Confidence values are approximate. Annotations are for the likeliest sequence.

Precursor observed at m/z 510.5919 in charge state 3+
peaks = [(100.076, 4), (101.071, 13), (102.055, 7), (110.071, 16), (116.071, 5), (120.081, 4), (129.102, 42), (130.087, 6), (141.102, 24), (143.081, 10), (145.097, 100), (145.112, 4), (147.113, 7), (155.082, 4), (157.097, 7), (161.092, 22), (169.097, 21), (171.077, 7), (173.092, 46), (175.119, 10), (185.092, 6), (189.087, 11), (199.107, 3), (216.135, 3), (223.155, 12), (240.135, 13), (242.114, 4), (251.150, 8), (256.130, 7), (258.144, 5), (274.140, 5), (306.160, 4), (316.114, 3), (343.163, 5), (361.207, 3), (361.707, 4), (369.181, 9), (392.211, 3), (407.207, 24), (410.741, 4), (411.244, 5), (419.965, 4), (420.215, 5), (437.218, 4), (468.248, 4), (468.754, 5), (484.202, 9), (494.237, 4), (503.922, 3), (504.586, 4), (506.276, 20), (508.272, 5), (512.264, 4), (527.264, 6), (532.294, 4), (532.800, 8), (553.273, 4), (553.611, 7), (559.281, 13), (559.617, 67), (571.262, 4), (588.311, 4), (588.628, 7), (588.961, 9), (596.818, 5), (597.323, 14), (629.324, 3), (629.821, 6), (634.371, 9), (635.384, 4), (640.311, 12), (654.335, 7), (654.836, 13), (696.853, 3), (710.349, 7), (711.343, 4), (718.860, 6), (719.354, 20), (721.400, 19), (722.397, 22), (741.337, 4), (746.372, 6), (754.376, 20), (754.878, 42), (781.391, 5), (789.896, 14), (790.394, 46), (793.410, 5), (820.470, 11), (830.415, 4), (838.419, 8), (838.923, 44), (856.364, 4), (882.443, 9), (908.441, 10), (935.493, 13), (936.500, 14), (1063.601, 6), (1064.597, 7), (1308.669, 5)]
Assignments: 102.055: Imm-E; 110.071: Imm-H; 120.081: Imm-F; 129.102: y1-18; 130.087: y1-17; 147.113: y1; 223.155: a2; 251.150: b2; 258.144: y2-18; 369.181: b7^2+; 437.218: b4; 494.237: b5; 504.586: parent-18^3+; 571.262: b11^2+; 640.311: y12^2+; 696.853: y13^2+; 719.354: b7-18; 790.394: b8-18; 793.410: y7; 908.441: y8
Likeliest peptide: HIGEGKDAGEFLEK
Estimated probability: 99%
PTMs: none | Formula: C67H104N18O23 | Theoretical neutral mass: 1528.7522 Da | Error: +1.1 ppm | Cleavages seen: 8 of 13 | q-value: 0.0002 | From protein: Tryptophan synthase alpha chain (trpA, B2ULH0) | Residues: 245-258 | Protein's organism: Akkermansia muciniphila | Measured neutral mass: 1528.754 Da
Probable second peptide in the scan: TATSPAAEDEKDVSKVTMR [z=4] - 173.092: b2; 175.119: y1; 274.140: b3; 306.160: y2; 407.207: y3; 506.276: y4; 634.371: y5; 721.400: y6; 820.470: y7; 935.493: y8; 1063.601: y9

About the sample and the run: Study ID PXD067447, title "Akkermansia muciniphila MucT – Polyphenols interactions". The sample was sourced from Akkermansia muciniphila ATCC BAA-835. Conditions of this sample: strain: MucT (ATCC BAA-835); material: cells; medium: basal medium; treatment: vehicle control; time: 12 h. The digesting enzyme was trypsin. Spectra from Orbitrap Exploris 480, fragmentation method HCD.